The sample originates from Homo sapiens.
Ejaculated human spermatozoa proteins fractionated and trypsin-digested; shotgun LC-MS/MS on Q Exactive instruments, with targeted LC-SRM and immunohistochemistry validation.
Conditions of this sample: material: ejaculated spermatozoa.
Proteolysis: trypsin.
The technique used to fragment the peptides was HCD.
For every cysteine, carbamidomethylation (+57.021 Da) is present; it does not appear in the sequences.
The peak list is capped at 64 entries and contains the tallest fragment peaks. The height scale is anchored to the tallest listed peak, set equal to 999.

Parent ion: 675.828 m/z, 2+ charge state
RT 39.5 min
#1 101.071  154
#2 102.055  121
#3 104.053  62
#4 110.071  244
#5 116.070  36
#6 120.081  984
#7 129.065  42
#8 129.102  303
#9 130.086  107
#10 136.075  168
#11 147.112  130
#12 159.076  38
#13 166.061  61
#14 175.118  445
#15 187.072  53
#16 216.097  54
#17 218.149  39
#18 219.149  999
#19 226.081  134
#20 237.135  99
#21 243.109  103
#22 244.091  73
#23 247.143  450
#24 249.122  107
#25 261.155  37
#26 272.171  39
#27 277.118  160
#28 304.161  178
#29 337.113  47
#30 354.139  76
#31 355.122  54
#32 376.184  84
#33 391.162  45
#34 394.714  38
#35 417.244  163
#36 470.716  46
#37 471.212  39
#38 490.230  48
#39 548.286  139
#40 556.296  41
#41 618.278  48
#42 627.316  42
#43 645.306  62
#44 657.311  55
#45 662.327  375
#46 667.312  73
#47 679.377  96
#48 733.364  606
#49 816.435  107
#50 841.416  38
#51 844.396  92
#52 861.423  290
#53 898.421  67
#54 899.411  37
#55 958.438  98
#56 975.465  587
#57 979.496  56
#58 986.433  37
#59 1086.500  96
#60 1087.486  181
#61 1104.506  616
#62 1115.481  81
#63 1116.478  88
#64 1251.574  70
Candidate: VFENQANMLER
Match confidence: 0.99
PTMs: none
Formula: C57H91N17O19S
Monoisotopic mass: 1349.6398 Da
Explained intensity: 75%
Bond coverage: 10 of 10
Neutral mass: 1349.641 Da
Order taken from the database: none
Assignments: immonium Q at 101.071, immonium E at 102.055, immonium M at 104.053, immonium F at 120.081, y1 at 175.118, internal-EN-CO at 216.097, a2 at 219.149, internal-EN-H2O at 226.081, internal-NQ at 243.109, internal-EN at 244.091, b2 at 247.143, internal-FE-CO at 249.122, internal-FE at 277.118, y2 at 304.161, b3 at 376.184, internal-FEN at 391.162, y3 at 417.244, b4 at 490.230, y4 at 548.286, y5-NH3 at 645.306, y5 at 662.327, p-NH3²⁺ at 667.312, y6 at 733.364, y7-NH3 at 844.396, y7 at 861.423, y8-NH3 at 958.438, y8 at 975.465, y9-H2O at 1086.500, y9-NH3 at 1087.486, y9 at 1104.506, y10 at 1251.574